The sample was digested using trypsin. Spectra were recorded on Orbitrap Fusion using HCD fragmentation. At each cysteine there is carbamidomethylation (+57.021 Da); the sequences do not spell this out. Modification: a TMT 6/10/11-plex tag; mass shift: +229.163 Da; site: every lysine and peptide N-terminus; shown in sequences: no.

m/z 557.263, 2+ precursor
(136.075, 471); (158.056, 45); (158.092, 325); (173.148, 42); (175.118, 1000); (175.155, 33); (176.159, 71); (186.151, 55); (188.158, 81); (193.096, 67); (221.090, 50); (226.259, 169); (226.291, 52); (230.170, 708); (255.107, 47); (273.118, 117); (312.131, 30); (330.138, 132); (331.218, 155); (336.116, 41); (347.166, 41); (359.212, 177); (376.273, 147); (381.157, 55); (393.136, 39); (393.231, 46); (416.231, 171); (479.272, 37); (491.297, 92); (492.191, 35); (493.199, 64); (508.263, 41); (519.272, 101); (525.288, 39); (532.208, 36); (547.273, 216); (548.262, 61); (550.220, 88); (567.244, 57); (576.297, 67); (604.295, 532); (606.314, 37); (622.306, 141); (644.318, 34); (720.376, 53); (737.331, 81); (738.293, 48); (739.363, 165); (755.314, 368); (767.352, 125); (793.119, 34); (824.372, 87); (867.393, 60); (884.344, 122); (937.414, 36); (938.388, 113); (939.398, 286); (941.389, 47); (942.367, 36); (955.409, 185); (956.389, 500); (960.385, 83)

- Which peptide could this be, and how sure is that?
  {"EGMGYGDR": "99%"}

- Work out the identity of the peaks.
  175.118,y1
230.170,intact tag
604.295,b4
136.075,immonium Y
755.314,y7
158.092,y1-NH3
939.398,b7
547.273,b3
359.212,b1
416.231,b2
739.363,a5
331.218,a1
330.138,y3-NH3
767.352,b5
273.118,y2-NH3
519.272,a3
550.220,y5-NH3
824.372,b6
193.096,internal GY-CO
576.297,a4
493.199,y4-NH3
548.262,precursor-H2O++
567.244,y5
221.090,internal GY
738.293,y7-NH3
336.116,internal YGD
347.166,y3
393.136,internal GYGD

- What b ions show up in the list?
  b1, b2, b3, b4, b5, b6 and b7.

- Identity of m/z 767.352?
  The peak at m/z 767.352 is the ion b5, which here means the first 5 residues (EGMGY), charge 1+.

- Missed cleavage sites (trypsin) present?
  Missed sites: 0.